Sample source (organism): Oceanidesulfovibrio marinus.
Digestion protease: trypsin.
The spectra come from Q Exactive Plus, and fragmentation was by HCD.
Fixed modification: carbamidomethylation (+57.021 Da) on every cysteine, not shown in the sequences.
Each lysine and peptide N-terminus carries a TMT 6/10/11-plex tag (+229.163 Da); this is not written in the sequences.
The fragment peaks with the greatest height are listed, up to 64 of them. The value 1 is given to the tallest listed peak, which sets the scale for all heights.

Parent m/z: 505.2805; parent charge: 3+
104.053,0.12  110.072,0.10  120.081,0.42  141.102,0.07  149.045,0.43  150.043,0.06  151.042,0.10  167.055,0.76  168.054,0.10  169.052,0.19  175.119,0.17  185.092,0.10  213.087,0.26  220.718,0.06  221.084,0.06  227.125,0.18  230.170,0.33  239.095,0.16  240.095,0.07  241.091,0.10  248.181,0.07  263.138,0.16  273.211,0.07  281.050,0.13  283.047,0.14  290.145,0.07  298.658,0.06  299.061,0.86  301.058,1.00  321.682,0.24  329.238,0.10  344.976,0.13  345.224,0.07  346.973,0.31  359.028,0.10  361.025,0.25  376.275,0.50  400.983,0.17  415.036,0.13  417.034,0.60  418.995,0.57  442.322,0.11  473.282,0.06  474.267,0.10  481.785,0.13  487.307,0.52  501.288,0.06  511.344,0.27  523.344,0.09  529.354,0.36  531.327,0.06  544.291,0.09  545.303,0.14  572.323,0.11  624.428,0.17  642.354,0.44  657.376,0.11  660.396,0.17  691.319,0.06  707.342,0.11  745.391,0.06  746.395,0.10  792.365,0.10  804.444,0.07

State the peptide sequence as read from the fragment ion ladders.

The precursor appears at m/z 505.2805 with charge 3+; its neutral mass is 1512.820 Da.

The y series goes from the C-terminus, and its starting value is water plus a proton (19.018):
y1 175.119: +156.101 = R
y3 345.224: +170.105 = a gap consistent with A + V, or G + L/I
y4 474.267: +129.043 = E
y5 545.303: +71.036 = A
y6 642.354: +97.051 = P
Step from the last y ion to MH+: 871.47 = a gap (residues unknown)

b series | from N-terminus | start H+ (1.007):
b1 329.238: +328.231 = V with the terminal +229.16
b2 442.322: +113.084 = L/I
b3 529.354: +87.032 = S
b4 660.396: +131.042 = M

Between the cleavages of b 660.396 and y 642.354, by the precursor mass: 212.08 = a gap consistent with D + P

These steps get as far as VLSM<gap 212.08>PAE<gap 170.105>R, leaving the gaps open. Mass does not tell L from I, so L stands for either.

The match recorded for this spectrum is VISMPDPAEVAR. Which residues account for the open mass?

212.08 Da is PD, whose residues add up to 212.080.
170.105 Da is VA, whose residues add up to 170.106.
Total: 1512.817 Da calculated, 1512.820 Da from the precursor.

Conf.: 99%
Matched peaks:
- imm. M, 104.053
- y1, 175.119
- intact tag, 230.170
- y6 2+, 321.682
- b1, 329.238
- y3, 345.224
- b2, 442.322
- y4, 474.267
- b3-H2O, 511.344
- b3, 529.354
- y5, 545.303
- y6, 642.354
- b4, 660.396